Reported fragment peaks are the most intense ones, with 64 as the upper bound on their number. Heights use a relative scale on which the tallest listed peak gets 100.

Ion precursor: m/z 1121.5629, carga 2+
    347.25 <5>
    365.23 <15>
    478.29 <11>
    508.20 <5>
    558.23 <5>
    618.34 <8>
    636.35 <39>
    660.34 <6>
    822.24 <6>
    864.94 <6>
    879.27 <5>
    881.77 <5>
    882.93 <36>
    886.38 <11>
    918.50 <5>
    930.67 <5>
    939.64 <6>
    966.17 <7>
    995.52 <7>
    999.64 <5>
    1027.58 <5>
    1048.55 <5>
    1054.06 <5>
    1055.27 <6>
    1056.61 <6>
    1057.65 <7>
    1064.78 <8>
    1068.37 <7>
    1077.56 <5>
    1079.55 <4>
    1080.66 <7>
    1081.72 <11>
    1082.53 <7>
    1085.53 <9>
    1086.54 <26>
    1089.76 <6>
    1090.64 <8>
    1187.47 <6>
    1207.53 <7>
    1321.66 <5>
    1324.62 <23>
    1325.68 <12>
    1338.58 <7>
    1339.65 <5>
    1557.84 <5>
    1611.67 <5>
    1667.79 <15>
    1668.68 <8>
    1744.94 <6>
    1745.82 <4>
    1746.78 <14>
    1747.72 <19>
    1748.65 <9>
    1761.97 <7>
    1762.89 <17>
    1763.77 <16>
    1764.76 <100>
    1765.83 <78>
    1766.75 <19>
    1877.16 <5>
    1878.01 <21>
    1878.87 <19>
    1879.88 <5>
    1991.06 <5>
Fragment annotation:
* 1764.76 = y16
* 1765.83 = y16 isotope
* 882.93 = y16(2+)
* 1324.62 = y12
* 1878.01 = y17
* 1878.87 = y17 isotope
* 1747.72 = y16-NH3
* 365.23 = b3
* 1667.79 = y15
* 1746.78 = y16-H2O
* 1325.68 = y12 isotope
* 886.38 = y8
* 478.29 = b4
* 1748.65 = y16-NH3 isotope
* 1064.78 = y19(2+)
* 1668.68 = y15 isotope
* 1338.58 = b12-H2O
* 1187.47 = y11
* 939.64 = y17(2+)
* 347.25 = b3-H2O
* 918.50 = b8
* 1027.58 = a9
* 1991.06 = y18
* 999.64 = y9
Interpretation: NHILPPMDHSTISLQMGTNK[Label:13C(6)15N(2)]
Conf.: 0.99
Modified residues: a heavy SILAC label on K20 | Chemical formula: C89[13C]6H156N26[15N]2O30S2 | Explained intensity: 58% | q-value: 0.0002 | Source protein: Calponin-2 (CNN2, Q99439) | Protein positions: 195-214 | Organism: Homo sapiens | Residues the ladder does not order: P6-D8, S10-T11, S13-K20

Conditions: Species sampled: Homo sapiens. The sample: strain: RPE-1; material: cell lysate; extract: GFP nanotrap immunoprecipitation; silac channels: GFP (light), GFP-SNX3 (medium), GFP-SNX12 (heavy). Enzymatic digestion was performed using trypsin. Fragmentation was carried out by CID, with LTQ Orbitrap Velos as the instrument. Fragments were measured at unit resolution, so match them within 0.5 m/z.